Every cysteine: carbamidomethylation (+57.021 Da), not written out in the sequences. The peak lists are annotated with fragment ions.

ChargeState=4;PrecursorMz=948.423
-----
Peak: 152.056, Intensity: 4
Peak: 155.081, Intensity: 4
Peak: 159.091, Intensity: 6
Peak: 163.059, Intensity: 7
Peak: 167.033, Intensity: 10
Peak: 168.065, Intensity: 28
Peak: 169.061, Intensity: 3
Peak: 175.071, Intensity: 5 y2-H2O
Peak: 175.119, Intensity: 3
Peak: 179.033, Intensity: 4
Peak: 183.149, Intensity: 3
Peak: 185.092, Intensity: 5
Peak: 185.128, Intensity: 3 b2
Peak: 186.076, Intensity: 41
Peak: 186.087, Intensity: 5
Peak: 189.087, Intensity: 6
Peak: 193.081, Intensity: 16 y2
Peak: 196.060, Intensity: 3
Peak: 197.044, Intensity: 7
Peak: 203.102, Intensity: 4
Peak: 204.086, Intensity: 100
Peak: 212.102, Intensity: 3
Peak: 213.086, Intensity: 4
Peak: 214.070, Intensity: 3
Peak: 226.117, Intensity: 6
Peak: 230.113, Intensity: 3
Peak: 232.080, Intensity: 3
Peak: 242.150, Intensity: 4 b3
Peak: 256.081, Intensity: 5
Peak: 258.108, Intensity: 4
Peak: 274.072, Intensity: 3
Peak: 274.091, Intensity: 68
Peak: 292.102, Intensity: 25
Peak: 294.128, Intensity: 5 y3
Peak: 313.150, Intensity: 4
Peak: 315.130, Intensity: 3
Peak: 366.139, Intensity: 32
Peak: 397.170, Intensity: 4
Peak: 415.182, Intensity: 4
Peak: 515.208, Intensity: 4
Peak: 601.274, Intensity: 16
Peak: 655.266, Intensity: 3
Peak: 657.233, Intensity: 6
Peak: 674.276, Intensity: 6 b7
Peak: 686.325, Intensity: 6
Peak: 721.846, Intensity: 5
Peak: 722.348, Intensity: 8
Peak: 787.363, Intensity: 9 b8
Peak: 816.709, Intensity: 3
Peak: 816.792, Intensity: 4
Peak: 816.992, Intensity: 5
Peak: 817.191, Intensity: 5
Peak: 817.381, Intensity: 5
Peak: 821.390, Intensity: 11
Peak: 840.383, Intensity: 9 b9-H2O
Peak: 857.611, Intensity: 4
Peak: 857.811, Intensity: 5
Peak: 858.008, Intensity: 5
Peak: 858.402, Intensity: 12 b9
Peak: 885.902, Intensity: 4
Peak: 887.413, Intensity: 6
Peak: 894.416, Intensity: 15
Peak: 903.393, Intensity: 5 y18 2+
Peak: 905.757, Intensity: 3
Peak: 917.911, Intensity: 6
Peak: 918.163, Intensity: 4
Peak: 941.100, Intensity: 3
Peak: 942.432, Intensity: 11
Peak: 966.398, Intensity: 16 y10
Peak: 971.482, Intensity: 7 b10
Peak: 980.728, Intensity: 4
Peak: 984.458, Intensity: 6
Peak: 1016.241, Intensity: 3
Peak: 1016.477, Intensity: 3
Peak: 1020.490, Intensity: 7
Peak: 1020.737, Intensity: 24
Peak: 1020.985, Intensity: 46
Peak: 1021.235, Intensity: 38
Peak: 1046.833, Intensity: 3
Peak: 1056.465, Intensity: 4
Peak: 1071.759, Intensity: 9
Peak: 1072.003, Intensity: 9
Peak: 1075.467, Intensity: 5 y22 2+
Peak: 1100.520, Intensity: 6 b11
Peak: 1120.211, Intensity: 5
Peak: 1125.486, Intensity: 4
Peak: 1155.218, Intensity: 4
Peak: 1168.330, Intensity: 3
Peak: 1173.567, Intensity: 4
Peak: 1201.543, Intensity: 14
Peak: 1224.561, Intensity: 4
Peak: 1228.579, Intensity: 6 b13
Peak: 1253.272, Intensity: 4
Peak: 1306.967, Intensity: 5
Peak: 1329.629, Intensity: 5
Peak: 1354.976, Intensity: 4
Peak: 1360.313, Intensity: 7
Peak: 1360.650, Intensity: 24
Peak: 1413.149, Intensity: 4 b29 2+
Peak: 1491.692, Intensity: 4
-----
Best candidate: LAGDMGELALEGAEGQVEGSAPDKEAGNQPQSSDGTTSS
Est. probability: 90%
PTMs: none | Monoisotopic mass: 3789.6759 Da | Share of listed intensity explained: 13% | Bond coverage: 13 of 38 | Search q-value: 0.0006 | Order not shown by the fragments: L1-A2, D4-E7, G12-A13, E14-V17, E18-A21, P22-Q29, P30-T36

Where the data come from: Digestion protease: trypsin. Fragmentation was carried out by HCD.